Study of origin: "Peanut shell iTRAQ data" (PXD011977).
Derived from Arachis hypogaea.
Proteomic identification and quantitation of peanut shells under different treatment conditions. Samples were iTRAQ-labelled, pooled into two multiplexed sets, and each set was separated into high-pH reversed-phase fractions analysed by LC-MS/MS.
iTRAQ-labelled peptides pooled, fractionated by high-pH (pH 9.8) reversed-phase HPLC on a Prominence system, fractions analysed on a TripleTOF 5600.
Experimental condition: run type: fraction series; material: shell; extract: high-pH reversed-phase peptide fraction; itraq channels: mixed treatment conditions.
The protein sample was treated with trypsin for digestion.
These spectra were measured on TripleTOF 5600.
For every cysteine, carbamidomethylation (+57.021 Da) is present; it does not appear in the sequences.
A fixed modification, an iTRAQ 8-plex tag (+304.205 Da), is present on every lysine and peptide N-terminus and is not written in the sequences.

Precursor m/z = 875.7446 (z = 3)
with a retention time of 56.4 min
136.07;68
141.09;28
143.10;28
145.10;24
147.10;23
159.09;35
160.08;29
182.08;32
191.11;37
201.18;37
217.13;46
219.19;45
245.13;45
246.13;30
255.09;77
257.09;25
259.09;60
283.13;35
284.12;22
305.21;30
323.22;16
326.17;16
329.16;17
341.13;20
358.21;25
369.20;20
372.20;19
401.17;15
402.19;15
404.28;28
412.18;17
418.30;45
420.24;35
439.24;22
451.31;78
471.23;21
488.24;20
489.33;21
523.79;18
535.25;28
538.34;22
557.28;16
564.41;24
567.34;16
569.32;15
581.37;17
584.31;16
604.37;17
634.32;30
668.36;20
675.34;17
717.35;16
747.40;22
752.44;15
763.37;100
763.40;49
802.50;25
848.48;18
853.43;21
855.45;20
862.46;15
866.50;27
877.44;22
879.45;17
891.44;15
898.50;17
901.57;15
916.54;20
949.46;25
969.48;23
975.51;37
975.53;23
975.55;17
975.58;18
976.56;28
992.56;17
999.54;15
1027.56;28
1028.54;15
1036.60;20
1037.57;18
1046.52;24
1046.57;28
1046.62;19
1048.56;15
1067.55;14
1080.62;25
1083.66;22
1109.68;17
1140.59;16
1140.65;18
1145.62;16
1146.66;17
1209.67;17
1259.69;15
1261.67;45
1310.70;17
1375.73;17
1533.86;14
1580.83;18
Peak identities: y1 +Y (182.08), y2 +T (283.13), b1 +D (420.24), b4 +DVE (763.37), b6 +LV (975.53), b7 +A (1046.57), b8 +V (1145.62), b9 +N (1259.69), b7-H2O (1028.54), imm Y (136.07), tag ion (305.21)
Ranked matches:
1) DDVELVAVNDPFITTDYMTY (75%)
Observed mass: 2624.212 Da